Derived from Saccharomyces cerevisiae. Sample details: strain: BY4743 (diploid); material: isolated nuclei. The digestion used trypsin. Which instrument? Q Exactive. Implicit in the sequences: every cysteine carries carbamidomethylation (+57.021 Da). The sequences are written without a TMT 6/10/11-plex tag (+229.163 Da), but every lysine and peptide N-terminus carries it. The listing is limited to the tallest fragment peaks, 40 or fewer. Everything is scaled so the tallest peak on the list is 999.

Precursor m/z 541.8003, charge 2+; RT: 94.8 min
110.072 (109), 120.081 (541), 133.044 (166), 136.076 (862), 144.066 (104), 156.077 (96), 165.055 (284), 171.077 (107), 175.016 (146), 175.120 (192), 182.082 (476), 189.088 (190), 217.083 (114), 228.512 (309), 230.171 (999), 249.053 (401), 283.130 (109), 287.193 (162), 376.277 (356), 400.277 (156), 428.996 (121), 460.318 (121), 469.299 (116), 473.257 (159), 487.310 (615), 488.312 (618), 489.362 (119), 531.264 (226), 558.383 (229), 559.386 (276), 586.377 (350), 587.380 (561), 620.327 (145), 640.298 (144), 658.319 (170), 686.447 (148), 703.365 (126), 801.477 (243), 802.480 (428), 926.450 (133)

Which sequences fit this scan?
GLSVVDTY
Assignment confidence: 99%

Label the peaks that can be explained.
182.082 (y1 +Y), 283.130 (y2 +T), 287.193 (b1 +G), 400.277 (b2 +L), 487.310 (b3 +S), 586.377 (b4 +V), 469.299 (b3-H2O), 558.383 (a4), 136.076 (imm. Y), 230.171 (tag ion)

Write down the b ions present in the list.
b1, b2, b3 and b4.

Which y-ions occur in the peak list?
y1 and y2.

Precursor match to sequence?
Calculated m/z: 541.8002; error: +0.2 ppm.